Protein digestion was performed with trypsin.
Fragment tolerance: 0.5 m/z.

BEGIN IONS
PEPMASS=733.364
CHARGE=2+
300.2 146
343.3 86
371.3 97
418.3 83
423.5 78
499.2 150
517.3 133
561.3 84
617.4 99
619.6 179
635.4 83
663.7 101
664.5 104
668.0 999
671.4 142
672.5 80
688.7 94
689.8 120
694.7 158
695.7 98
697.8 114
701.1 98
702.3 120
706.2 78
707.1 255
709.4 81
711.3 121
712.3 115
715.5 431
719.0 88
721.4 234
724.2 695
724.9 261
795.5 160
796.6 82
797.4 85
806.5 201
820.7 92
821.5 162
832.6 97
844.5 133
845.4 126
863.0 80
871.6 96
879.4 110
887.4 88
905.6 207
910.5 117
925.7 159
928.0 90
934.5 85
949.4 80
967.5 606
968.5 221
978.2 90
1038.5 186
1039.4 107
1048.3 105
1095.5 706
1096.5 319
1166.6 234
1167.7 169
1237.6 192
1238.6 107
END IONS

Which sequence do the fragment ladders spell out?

Taking the precursor at m/z 733.364 with its charge of 2+, we get a neutral mass of 1464.713 Da.

Reading the y ions from the C-terminus, with water plus a proton (19.018) as the start:
y(n) 418.3: +399.3 = residues not identified by this step
y(n) 517.3: +99.0 = V
y(n) 664.5: +147.2 = F
y(n) 795.5: +131.0 = M
y(n) 910.5: +115.0 = D
y(n) 967.5: +57.0 = G
y(n) 1038.5: +71.0 = A
y(n) 1095.5: +57.0 = G
y(n) 1166.6: +71.1 = A
y(n) 1237.6: +71.0 = A
Delta mass, final y ion to intact peptide (MH+): 228.1 = tentatively D + L/I, or E + V, or M + P, or N + N, order unknown

Start at 1.007 (a proton) and follow the b series from the N-terminus:
b(n) 300.2: +299.2 = tentatively L/I + W, order unknown
b(n) 371.3: +71.1 = A
b(n) 499.2: +127.9 = tentatively K/Q, or A + G, order unknown
b(n) 671.4: +172.2 = tentatively A + T, or D + G, order unknown
b(n) 949.4: +278.0 = tentatively D + Y, or F + M, or M + M(+15.99), order unknown

Putting the steps together: (228.1 Da)AAGAGDMFV(399.3 Da). This is not a full sequence.

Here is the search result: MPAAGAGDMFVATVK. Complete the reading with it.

The gap of 228.1 is MP, calculated 228.093.
The gap of 399.3 is ATVK, calculated 399.248.
The peptide's calculated mass is 1464.711 Da.

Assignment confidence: confident
Assigned peaks: {"300.2": "b_3", "371.3": "b_4", "418.3": "y_4", "499.2": "b_6", "517.3": "y_5", "664.5": "y_6", "668.0": "y_14(2+)", "671.4": "b_8", "672.5": "b_8 13C", "724.2": "parent-18(2+)", "795.5": "y_7", "796.6": "y_7 13C", "910.5": "y_8", "949.4": "b_10", "967.5": "y_9", "968.5": "y_9 13C", "1038.5": "y_10", "1039.4": "y_10 13C", "1095.5": "y_11", "1096.5": "y_11 13C", "1166.6": "y_12", "1167.7": "y_12 13C", "1237.6": "y_13", "1238.6": "y_13 13C"}